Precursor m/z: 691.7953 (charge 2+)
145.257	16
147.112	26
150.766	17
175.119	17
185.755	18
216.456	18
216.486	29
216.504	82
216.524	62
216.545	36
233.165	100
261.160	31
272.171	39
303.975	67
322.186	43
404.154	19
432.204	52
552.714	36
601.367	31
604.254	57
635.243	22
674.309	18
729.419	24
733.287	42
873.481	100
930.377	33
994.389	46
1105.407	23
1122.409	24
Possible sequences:
* LFQNM(+15.99)EGDC(+57.02)PR 0.99
Molecular formula: C56H87N17O20S2
Monoisotopic mass: 1381.5755 Da
Share of listed intensity explained: 46%
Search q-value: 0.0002
Species: Bos taurus
Stretches of unproven order: N4-M5, G7-D8
Fragment matches:
145.257	16 [unknown]
147.112	26 [unknown]
150.766	17 [unknown]
175.119	17 [y1]
185.755	18 [unknown]
216.456	18 [unknown]
216.486	29 [unknown]
216.504	82 [unknown]
216.524	62 [unknown]
216.545	36 [unknown]
233.165	100 [a2]
261.160	31 [b2]
272.171	39 [y2]
303.975	67 [unknown]
322.186	43 [unknown]
404.154	19 [unknown]
432.204	52 [y3]
552.714	36 [y9-H2O^2+]
601.367	31 [unknown]
604.254	57 [y5]
635.243	22 [y10^2+]
674.309	18 [unknown]
729.419	24 [unknown]
733.287	42 [y6]
873.481	100 [unknown]
930.377	33 [y8-CH4SO]
994.389	46 [y8]
1105.407	23 [y9-NH3]
1122.409	24 [y9]

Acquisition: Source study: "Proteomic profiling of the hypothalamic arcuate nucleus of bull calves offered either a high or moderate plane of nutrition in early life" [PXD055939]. Sample source (organism): Bos taurus. Conditions of this sample: material: hypothalamic arcuate nucleus. The proteins underwent trypsin digestion. Fragmentation: HCD; instrument: Q Exactive HF.